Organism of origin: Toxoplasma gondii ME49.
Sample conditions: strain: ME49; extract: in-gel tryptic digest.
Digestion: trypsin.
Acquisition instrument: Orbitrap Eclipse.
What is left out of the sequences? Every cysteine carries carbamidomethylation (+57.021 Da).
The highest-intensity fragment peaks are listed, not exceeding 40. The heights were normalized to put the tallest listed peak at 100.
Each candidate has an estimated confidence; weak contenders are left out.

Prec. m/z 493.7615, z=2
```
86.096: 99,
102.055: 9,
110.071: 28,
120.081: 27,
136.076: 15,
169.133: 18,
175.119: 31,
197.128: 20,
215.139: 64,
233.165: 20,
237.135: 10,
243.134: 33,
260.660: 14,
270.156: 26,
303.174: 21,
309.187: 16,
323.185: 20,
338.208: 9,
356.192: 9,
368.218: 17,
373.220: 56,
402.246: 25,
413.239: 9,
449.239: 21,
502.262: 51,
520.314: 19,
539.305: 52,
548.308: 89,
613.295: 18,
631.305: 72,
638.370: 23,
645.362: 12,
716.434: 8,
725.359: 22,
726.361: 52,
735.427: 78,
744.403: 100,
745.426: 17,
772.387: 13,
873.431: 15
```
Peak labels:
86.096 immonium L/I
102.055 a1
175.119 y1
215.139 a2
243.134 b2
338.208 b3-18
356.192 y3-17
373.220 y3
502.262 y4
613.295 y5-18
631.305 y5
Putative peptide: ELLEEPTR (99%)
PTMs: none
Theoretical neutral mass: 985.5080 Da
Error: +0.4 ppm
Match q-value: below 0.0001
Protein: PLU-1 family protein (TGME49_253750, S8F7G4)
Location: 1802-1809
Taxon: Toxoplasma gondii